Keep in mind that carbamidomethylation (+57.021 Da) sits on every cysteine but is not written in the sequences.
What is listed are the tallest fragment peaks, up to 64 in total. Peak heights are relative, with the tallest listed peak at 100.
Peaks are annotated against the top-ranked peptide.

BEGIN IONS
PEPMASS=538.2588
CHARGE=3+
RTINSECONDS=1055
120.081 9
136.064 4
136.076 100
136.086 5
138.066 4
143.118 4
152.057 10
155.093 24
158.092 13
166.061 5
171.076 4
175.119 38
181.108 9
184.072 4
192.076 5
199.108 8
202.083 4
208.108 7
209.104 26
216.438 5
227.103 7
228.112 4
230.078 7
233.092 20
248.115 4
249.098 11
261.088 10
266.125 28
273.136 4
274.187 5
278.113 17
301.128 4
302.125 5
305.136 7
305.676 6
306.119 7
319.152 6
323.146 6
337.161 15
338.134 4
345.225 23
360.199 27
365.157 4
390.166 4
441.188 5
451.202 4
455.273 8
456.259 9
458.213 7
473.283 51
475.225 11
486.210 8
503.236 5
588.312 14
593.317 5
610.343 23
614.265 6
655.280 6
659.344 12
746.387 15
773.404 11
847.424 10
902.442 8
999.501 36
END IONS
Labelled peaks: y1+ +R = 175.119, y2+ +V = 274.187, y3+ +A = 345.225, y4+ +Q = 473.283, y5+ +H = 610.343, y5++ = 305.676, y6+ +Y = 773.404, y7+ +E = 902.442, y8+ +P = 999.501, b2+ +YN = 278.113, b4+ +AH = 486.210, b5+ +Q = 614.265, y1-NH3+ = 158.092, y4-H2O+ = 455.273, y4-NH3+ = 456.259, y5-NH3+ = 593.317, b2-NH3+ = 261.088, a4+ = 458.213, int AH-CO = 181.108, int PE-CO = 199.108, int AH = 209.104, int PE = 227.103, int HQ = 266.125, int YH-CO = 273.136, int YH = 301.128, int NAH = 323.146, int AHQ = 337.161, int PEY = 390.166, int NAHQ = 451.202, int PEYHQ = 655.280, imm Y = 136.076
Proposed peptides:
1. YNAHQPEYHQAVR, almost certain, 99%
Modifications: none | Chemical formula: C71H101N23O21 | Monoisotopic mass: 1611.7542 Da | Error: +0.2 ppm | Share of listed intensity explained: 65% | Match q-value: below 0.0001 | Taxon: Proteus mirabilis | Neutral mass: 1611.755 Da

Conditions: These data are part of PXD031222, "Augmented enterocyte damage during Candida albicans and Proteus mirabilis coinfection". Species in the dataset: Candida albicans and Proteus mirabilis HI4320. The sample: strain: HI4320; medium: KBM cell culture medium; treatment: none (unconditioned medium); time: 5 h. Digestion protease: trypsin. Which instrument? Q Exactive HF.